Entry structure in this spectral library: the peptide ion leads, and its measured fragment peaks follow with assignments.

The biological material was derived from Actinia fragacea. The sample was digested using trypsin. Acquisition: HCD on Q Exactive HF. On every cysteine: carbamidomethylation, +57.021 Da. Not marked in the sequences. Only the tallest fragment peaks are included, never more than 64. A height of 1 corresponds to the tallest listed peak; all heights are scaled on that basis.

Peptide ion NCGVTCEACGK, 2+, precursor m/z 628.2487
100.265 / 0.14
101.072 / 0.31
102.056 / 0.19 "E immonium"
105.050 / 0.13
110.072 / 0.38
122.995 / 0.14
127.051 / 0.16
127.087 / 0.17
127.550 / 0.13
129.103 / 0.90 "y1-H2O"
130.087 / 0.26 "y1-NH3"
132.077 / 0.74
133.043 / 0.16 "C(cam) immonium"
136.076 / 1.00
147.113 / 0.36 "y1"
158.093 / 0.16
173.129 / 0.41
175.120 / 0.28
181.045 / 0.15
182.771 / 0.16
184.072 / 0.24
185.651 / 0.15
197.129 / 0.17
199.691 / 0.14
203.067 / 0.15
204.135 / 0.27 "y2"
211.019 / 0.71
231.843 / 0.16
233.984 / 0.16
262.706 / 0.15
268.074 / 0.14
275.081 / 0.61 "b2"
298.053 / 0.17
306.087 / 0.17
306.464 / 0.16
332.103 / 0.41 "b3"
348.119 / 0.30
349.490 / 0.16
354.166 / 0.21
364.163 / 0.18 "y3"
398.205 / 0.16
435.203 / 0.19 "y4"
481.288 / 0.15
483.477 / 0.15
505.777 / 0.22
579.246 / 0.19
680.375 / 0.16
735.330 / 0.24
774.333 / 0.27
791.388 / 0.38
811.307 / 0.20
812.308 / 0.25
825.318 / 0.65 "y7"
841.368 / 0.25
890.457 / 0.23
901.115 / 0.18
924.391 / 0.21 "y8"
981.409 / 0.63 "y9"
Posterior probability: 99%

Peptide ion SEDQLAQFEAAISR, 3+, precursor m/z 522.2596
101.071 / 0.20 "Q immonium"
102.056 / 0.25 "E immonium"
104.053 / 0.33
110.072 / 0.08
120.081 / 1.00 "F immonium"
120.086 / 0.06
127.050 / 0.20
129.066 / 0.07
129.102 / 0.44
130.087 / 0.17
136.076 / 0.52
147.113 / 0.37
155.045 / 0.11
157.134 / 0.08
158.093 / 0.07 "y1-NH3"
169.134 / 0.11
172.072 / 0.23
173.129 / 0.10
175.119 / 0.18 "y1"
183.113 / 0.09
188.074 / 0.15
189.087 / 0.11 "a2"
197.129 / 0.09
200.104 / 0.08
201.124 / 0.20
217.082 / 0.14 "b2"
217.138 / 0.08
229.119 / 0.16
233.096 / 0.30
240.134 / 0.19
242.150 / 0.08
244.076 / 0.07
244.094 / 0.12
245.133 / 0.06
249.124 / 0.09
260.198 / 0.14
261.091 / 0.25
262.119 / 0.07
262.151 / 0.17 "y2"
263.089 / 0.07
267.149 / 0.07
277.119 / 0.12
288.204 / 0.08
303.780 / 0.07
303.801 / 0.07
319.199 / 0.12
358.162 / 0.09
375.236 / 0.19 "y3"
409.164 / 0.08
446.273 / 0.24 "y4"
460.169 / 0.13 "b4"
489.304 / 0.14
504.269 / 0.11
517.309 / 0.68 "y5"
573.252 / 0.11 "b5"
601.367 / 0.11
628.342 / 0.09 "y6-H2O"
636.371 / 0.10
646.351 / 0.34 "y6"
730.408 / 0.08
783.439 / 0.19
793.419 / 0.25 "y7"
814.536 / 0.09
912.481 / 0.07
Posterior probability: 99%

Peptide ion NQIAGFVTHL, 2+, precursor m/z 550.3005
101.072 / 0.08 "Q immonium"
102.056 / 0.06
104.054 / 0.10
110.072 / 0.14 "H immonium"
115.051 / 0.04
120.081 / 0.22 "F immonium"
129.066 / 0.03
129.103 / 0.11
130.087 / 0.04
132.077 / 0.28
132.102 / 0.04 "y1"
136.076 / 1.00
147.113 / 0.09
157.134 / 0.06
173.129 / 0.03
175.120 / 0.07
184.072 / 0.04
185.129 / 0.07
193.097 / 0.05
199.072 / 0.09
199.181 / 0.49
201.124 / 0.06
204.135 / 0.06
207.113 / 0.04
209.056 / 0.06
209.995 / 0.06
215.140 / 0.06
226.083 / 0.18 "b2-NH3"
227.176 / 0.19
230.078 / 0.03
233.166 / 0.03
239.114 / 0.07
242.151 / 0.03 "int. IAG"
243.109 / 0.43 "b2"
251.151 / 0.05 "y2-H2O"
256.093 / 0.18
261.161 / 0.03
269.161 / 0.23 "y2"
293.161 / 0.03
294.145 / 0.05
295.165 / 0.09
298.212 / 0.03
311.171 / 0.05
317.219 / 0.14
339.167 / 0.04 "b3-NH3"
356.193 / 0.10 "b3"
370.209 / 0.16 "y3"
373.150 / 0.04
391.161 / 0.20
419.157 / 0.03
432.246 / 0.06
435.271 / 0.05
469.278 / 0.05 "y4"
533.274 / 0.03
545.330 / 0.03
596.298 / 0.04
673.369 / 0.10 "y6"
726.394 / 0.04 "y7-H2O"
744.404 / 0.21 "y7"
760.420 / 0.21
857.487 / 0.10 "y8"
873.504 / 0.38
967.485 / 0.03
986.591 / 0.06
Posterior probability: 99%

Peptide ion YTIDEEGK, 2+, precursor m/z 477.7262
101.072 / 0.02
102.056 / 0.05 "E immonium"
110.072 / 0.08
112.051 / 0.06
119.050 / 0.05
120.081 / 0.07
128.108 / 0.02
129.103 / 0.36 "y1-H2O"
130.051 / 0.03
130.087 / 0.08 "y1-NH3"
136.076 / 1.00 "Y immonium"
141.102 / 0.02
147.044 / 0.02
147.113 / 0.14 "y1"
152.057 / 0.02
155.082 / 0.02
173.092 / 0.02
173.129 / 0.32
175.072 / 0.03
175.119 / 0.07
177.103 / 0.02
183.113 / 0.02
183.150 / 0.04
186.124 / 0.03 "y2-H2O"
187.145 / 0.07 "int. TI-CO"
192.102 / 0.28
195.113 / 0.02
197.129 / 0.04 "int. TI-H2O"
201.124 / 0.12 "int. ID-CO"
202.087 / 0.03
204.135 / 0.15 "y2"
215.140 / 0.07 "int. TI"
217.083 / 0.03 "int. DE-CO"
229.119 / 0.03 "int. ID"
237.124 / 0.29 "a2"
243.134 / 0.03
245.077 / 0.04 "int. DE"
247.108 / 0.04 "b2-H2O"
251.151 / 0.02
261.157 / 0.04
265.119 / 0.10 "b2"
315.167 / 0.07 "y3-H2O"
333.178 / 0.08 "y3"
348.214 / 0.02
358.161 / 0.03 "int. IDE"
374.119 / 0.04 "int. DEE"
380.194 / 0.06
421.709 / 0.04
444.210 / 0.06 "y4-H2O"
462.220 / 0.09 "y4"
493.278 / 0.03
511.296 / 0.02
511.326 / 0.03
577.247 / 0.25 "y5"
585.372 / 0.12
631.345 / 0.03
640.346 / 0.03
690.331 / 0.31 "y6"
713.432 / 0.06
745.356 / 0.07
753.424 / 0.09
791.378 / 0.22 "y7"
801.362 / 0.03
826.515 / 0.06
Posterior probability: 99%

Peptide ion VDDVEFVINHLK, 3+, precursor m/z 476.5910
101.071 / 0.07
102.055 / 0.18 "E immonium"
104.053 / 0.07
110.072 / 0.30 "H immonium"
120.081 / 0.93 "F immonium"
129.103 / 0.33 "y1-H2O"
130.087 / 0.17 "y1-NH3"
136.076 / 0.22
143.118 / 0.10
147.113 / 0.30 "y1"
159.092 / 0.11
169.097 / 0.32
175.119 / 0.09
185.056 / 0.11
187.108 / 1.00 "a2"
200.139 / 0.08 "int. IN-CO"
201.124 / 0.24 "int. VE-CO"
203.067 / 0.11 "int. DD-CO"
215.103 / 0.60 "b2"
219.149 / 0.14
223.155 / 0.08 "int. HL-CO"
228.134 / 0.08 "int. IN"
229.119 / 0.26 "int. VE"
231.062 / 0.42 "int. DD"
249.124 / 0.15 "int. EF-CO"
251.151 / 0.13 "int. HL"
252.110 / 0.15 "int. NH"
260.197 / 0.15 "y2"
277.119 / 0.14 "int. EF"
284.124 / 0.08
302.134 / 0.14 "a3"
329.146 / 0.08
330.130 / 0.66 "b3"
344.146 / 0.20 "int. DVE"
365.194 / 0.38 "int. INH"
376.185 / 0.12 "int. VEF"
397.255 / 0.30 "y3"
401.203 / 0.15
436.265 / 0.07
441.161 / 0.08
459.172 / 0.26 "int. DDVE"
478.277 / 0.15 "int. INHL"
488.259 / 0.23
491.213 / 0.08 "int. DVEF"
491.280 / 0.08 "y8-H2O++"
494.271 / 0.16 "y4-NH3"
511.299 / 0.40 "y4"
558.239 / 0.08 "b5"
559.295 / 0.19
577.345 / 0.10
583.333 / 0.08
606.239 / 0.11
607.354 / 0.17 "y5-NH3"
624.383 / 0.67 "y5"
644.378 / 0.15
672.375 / 0.07
706.424 / 0.09 "y6-NH3"
723.451 / 0.51 "y6"
853.464 / 0.07
853.479 / 0.07
870.520 / 0.60 "y7"
981.553 / 0.12 "y8-H2O"
982.544 / 0.13 "y8-NH3"
999.564 / 0.42 "y8"
Posterior probability: 99%